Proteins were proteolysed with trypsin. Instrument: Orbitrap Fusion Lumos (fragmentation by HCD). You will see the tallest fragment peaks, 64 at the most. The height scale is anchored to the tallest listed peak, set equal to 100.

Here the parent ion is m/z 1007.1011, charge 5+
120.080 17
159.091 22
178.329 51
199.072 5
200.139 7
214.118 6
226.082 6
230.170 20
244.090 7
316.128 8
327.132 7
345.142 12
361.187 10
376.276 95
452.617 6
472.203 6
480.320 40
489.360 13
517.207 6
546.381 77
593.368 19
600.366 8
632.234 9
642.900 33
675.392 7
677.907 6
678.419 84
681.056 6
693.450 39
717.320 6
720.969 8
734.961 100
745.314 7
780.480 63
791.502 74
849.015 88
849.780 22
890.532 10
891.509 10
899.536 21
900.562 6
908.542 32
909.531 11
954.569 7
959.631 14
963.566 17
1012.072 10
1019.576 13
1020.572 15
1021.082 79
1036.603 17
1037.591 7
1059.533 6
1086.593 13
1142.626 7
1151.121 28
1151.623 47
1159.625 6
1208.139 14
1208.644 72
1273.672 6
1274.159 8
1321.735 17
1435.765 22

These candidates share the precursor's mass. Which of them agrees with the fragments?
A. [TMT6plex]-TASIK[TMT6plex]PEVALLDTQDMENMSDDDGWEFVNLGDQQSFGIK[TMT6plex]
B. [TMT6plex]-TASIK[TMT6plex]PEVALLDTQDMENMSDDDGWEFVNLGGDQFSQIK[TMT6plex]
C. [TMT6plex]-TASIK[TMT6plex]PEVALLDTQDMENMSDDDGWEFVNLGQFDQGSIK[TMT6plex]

(A)

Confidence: 99%
Fragment matches: 734.961 (b10 2+), 376.276 (y1), 849.015 (b12 2+), 678.419 (b9 2+), 1021.082 (b15 2+), 546.381 (y3), 791.502 (b11 2+), 1208.644 (y9), 780.480 (y5), 1151.623 (y8), 480.320 (b5 2+), 693.450 (y4), 642.900 (b8 2+), 908.542 (y6), 1151.121 (b17 2+), 159.091 (imm(W)), 1435.765 (y11), 899.536 (b13 2+), 230.170 (cleaved tag), 593.368 (b7 2+), 1036.603 (y7), 963.566 (b14 2+), 120.080 (imm(F)), 1321.735 (y10), 1020.572 (y7-NH3 13C), 959.631 (b5), 1208.139 (b18 2+), 1086.593 (b16 2+), 1019.576 (y7-NH3), 489.360 (y2), 345.142 (int(DTQ)), 890.532 (y6-H2O), 361.187 (int(FVN)), 891.509 (y6-NH3), 1012.072 (b15-H2O 2+), 316.128 (int(WE)), 954.569 (b14-H2O 2+), 327.132 (int(DTQ-H2O)), 1142.626 (b17-NH3 2+), 1273.672 (b19 2+), 214.118 (int(VN))